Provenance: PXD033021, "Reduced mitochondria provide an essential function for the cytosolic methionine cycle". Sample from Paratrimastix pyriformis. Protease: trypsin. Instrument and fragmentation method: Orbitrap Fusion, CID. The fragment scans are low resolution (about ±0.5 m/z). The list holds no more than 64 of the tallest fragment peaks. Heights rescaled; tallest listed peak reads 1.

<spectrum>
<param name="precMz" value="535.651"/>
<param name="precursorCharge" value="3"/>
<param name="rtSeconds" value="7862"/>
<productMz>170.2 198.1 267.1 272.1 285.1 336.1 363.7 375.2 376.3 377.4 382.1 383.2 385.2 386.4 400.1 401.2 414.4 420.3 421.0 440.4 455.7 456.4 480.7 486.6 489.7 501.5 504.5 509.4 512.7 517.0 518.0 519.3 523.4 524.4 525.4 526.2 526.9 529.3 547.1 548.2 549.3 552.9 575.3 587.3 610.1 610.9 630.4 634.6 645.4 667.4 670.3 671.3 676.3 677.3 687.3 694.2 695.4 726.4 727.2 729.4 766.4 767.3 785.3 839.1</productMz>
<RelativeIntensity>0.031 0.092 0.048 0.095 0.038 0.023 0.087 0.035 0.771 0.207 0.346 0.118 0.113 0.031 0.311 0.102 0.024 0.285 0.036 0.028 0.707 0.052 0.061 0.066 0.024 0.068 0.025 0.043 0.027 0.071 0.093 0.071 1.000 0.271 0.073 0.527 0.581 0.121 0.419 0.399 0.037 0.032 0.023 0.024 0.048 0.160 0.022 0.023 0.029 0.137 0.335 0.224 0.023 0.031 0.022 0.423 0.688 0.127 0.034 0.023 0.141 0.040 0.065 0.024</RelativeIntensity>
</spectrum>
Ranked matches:
1) [+229.1629]-AISPQIAFYLPR | good, 90%
PTMs: a TMT 6/10/11-plex tag on the N-terminus; Elemental formula: C74[13C]4H122N17[15N]O18; Matched intensity: 27%; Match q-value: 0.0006; Protein match: Trimethylguanosine synthase (PAPYR_1512, A0ABQ8UU17); Position in protein: 786-797; Taxon: Paratrimastix pyriformis; Residues the ladder does not order: A1-I2, P4-Q5, P11-R12
Explained peaks: y2+ at 272.1 | y3+ at 385.2 | y5+ at 695.4 | y6+ at 766.4 | y7++ at 440.4 | y9++ at 552.9 | b2+ at 414.4 | b5+ at 726.4 | b5++ at 363.7 | b6++ at 420.3 | b7++ at 455.7 | b8++ at 529.3 | b9++ at 610.9 | b10++ at 667.4 | b5+ M+1 at 727.2 | y6+ M+1 at 767.3